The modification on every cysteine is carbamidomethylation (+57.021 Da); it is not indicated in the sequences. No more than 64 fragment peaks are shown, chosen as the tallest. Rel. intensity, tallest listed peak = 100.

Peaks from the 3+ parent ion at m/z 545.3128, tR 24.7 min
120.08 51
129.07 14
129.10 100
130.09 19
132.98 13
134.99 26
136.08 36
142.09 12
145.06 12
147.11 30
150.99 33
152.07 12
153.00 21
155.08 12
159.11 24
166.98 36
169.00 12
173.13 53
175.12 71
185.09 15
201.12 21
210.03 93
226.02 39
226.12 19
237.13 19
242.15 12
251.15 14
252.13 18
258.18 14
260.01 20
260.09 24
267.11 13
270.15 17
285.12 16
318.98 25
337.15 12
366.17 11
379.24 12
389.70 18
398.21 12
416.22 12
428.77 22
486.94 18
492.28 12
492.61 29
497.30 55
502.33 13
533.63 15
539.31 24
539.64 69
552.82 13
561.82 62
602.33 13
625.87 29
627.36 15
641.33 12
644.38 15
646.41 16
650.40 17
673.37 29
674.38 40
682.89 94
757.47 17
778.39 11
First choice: [Formyl]-LQNKEHVIEALRR
How sure: 85%
Other contenders: anything else (prob. 15%)
Mods: formylation on the N-terminus | Calculated monoisotopic mass: 1632.9060 Da | Precursor error: +6.5 ppm | Intensity explained: 39% | Bond coverage: 10 of 12 | Residues whose order the peaks leave open: A10-R12
Peaks accounted for:
| m/z | ion |
|---|---|
| 682.89 | y11^2+ |
| 175.12 | y1 |
| 539.64 | parent-NH3^3+ |
| 561.82 | y9^2+ |
| 497.30 | y8^2+ |
| 674.38 | y11-NH3^2+ |
| 625.87 | y10^2+ |
| 539.31 | parent-H2O^3+ |
| 428.77 | y7^2+ |
| 389.70 | b6^2+ |
| 252.13 | b2-H2O |
| 757.47 | y6 |
| 270.15 | b2 |
| 644.38 | y5 |
| 627.36 | y5-NH3 |
| 258.18 | y4^2+ |
| 552.82 | y9-H2O^2+ |
| 242.15 | a2 |
| 641.33 | b5 |
| 379.24 | y6^2+ |
| 142.09 | b1 |
| 366.17 | b3-H2O |
| 778.39 | b6 |

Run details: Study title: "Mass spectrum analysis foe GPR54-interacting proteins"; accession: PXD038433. The sample derives from Mus musculus. Sample conditions: strain: RAW264.7; material: macrophage cell line whole-cell lysate; time: 20 minutes; extract: anti-Gpr54 immunoprecipitation, on-bead tryptic digest. The digest was prepared with trypsin. Fragmentation by HCD; spectra measured on Q Exactive.